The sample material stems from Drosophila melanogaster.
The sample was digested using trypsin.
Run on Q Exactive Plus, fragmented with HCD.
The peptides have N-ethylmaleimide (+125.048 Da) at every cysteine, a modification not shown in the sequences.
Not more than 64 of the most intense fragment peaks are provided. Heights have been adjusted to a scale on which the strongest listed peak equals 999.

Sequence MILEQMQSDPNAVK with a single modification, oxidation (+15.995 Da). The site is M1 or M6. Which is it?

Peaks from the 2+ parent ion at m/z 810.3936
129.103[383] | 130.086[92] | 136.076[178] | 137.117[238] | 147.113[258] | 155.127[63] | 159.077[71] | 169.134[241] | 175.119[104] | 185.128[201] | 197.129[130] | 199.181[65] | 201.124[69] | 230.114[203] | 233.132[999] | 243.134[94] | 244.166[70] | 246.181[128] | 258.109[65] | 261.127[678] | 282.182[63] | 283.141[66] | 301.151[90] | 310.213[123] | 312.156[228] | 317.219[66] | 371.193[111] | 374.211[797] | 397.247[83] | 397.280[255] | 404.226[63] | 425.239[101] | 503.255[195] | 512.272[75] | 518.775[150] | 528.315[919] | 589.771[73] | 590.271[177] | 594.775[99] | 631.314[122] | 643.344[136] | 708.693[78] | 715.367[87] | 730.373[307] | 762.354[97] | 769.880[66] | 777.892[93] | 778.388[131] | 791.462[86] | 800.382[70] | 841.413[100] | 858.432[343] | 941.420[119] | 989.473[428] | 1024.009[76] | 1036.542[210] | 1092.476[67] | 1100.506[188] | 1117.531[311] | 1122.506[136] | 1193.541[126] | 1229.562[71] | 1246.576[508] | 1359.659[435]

The assignment to M1 agrees with b2 at 261.127, b3 at 374.211 and y11 at 1246.576, while the assignment to M6 does not. The site is M1, and the peptide is written M(+15.99)ILEQMQSDPNAVK.

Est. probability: 0.99
Fragment annotation: 147.11 -> y1 | 246.18 -> y2 | 317.22 -> y3 | 528.32 -> y5 | 643.34 -> y6 | 730.37 -> y7 | 858.43 -> y8 | 989.47 -> y9 | 1117.53 -> y10 | 1246.58 -> y11 | 1359.66 -> y12 | 261.13 -> b2 | 374.21 -> b3 | 503.26 -> b4 | 631.31 -> b5 | 762.35 -> b6 | 1092.48 -> b9 | 129.10 -> y1-18 | 130.09 -> y1-17 | 841.41 -> y8-17 | 1100.51 -> y10-17 | 197.13 -> b2-64 | 310.21 -> b3-64 | 233.13 -> a2 | 778.39 -> precursor-64(2+) | 230.11 -> EQ-28 internal | 243.13 -> LE internal | 258.11 -> EQ internal | 283.14 -> PNA internal | 371.19 -> LEQ internal